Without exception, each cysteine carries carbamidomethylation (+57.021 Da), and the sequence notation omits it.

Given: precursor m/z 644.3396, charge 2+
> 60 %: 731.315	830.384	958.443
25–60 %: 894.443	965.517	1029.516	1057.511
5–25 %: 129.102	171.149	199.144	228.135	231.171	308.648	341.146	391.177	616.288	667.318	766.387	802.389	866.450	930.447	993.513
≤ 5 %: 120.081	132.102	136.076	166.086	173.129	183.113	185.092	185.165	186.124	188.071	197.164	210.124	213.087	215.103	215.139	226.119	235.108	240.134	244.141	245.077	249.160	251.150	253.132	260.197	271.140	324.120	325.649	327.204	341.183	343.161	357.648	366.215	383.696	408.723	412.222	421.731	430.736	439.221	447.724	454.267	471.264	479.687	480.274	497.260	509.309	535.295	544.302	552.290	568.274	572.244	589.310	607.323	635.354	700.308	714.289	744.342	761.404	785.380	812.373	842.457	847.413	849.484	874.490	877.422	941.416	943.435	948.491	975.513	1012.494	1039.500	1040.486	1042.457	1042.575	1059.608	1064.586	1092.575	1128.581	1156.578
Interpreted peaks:
- y1 +L, 132.10
- y2 +V, 231.17
- b2 +RS, 244.14
- b3 +M[Oxidation], 391.18
- b5 +PQ, 616.29
- b5(2+), 308.65
- b6 +D, 731.32
- b7 +V, 830.38
- b8 +Q, 958.44
- b9 +V, 1057.51
- b10 +V, 1156.58
- b5-64, 552.29
- b6-64, 667.32
- b6-17, 714.29
- b6-17(2+), 357.65
- b7-64, 766.39
- b7-18, 812.37
- b8-64, 894.44
- b8-17, 941.42
- b9-64, 993.51
- b9-18, 1039.50
- b9-17, 1040.49
- b10-64, 1092.58
- a7, 802.39
- a8, 930.45
- a9, 1029.52
- a10, 1128.58
- int VV-28, 171.15
- int VV, 199.14
- int DV, 215.10
- int PQ, 226.12
- int VQ, 228.14
- int VQV, 327.20
- int PQD, 341.15
- int QDV, 343.16
- int PQDVQ, 568.27
First choice: RSM[Oxidation]PQDVQVVL
Est. probability: 99%
Other candidates: nothing close
Modified residues: oxidation on M3; Calculated monoisotopic mass: 1286.6653 Da; Precursor error: -0.5 ppm; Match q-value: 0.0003; Neutral mass: 1286.665 Da; Order taken from the database: R1-S2, P4-Q5

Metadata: Source organism: Caenorhabditis elegans. Conditions of this sample: strain: syp-4::ha(ie29); gfp::cosa-1(meIs8); genotype: HA-tagged SYP-4, GFP-tagged COSA-1; material: meiotic nuclei from germline; time: young adult (48 hours after L1); medium: peptone-enriched nematode growth medium with E. coli OP50; treatment: bait: anti-HA antibody (SYP-4::HA); extract: anti-HA immunoprecipitation, in-gel digestion. Protease for the digest: chymotrypsin.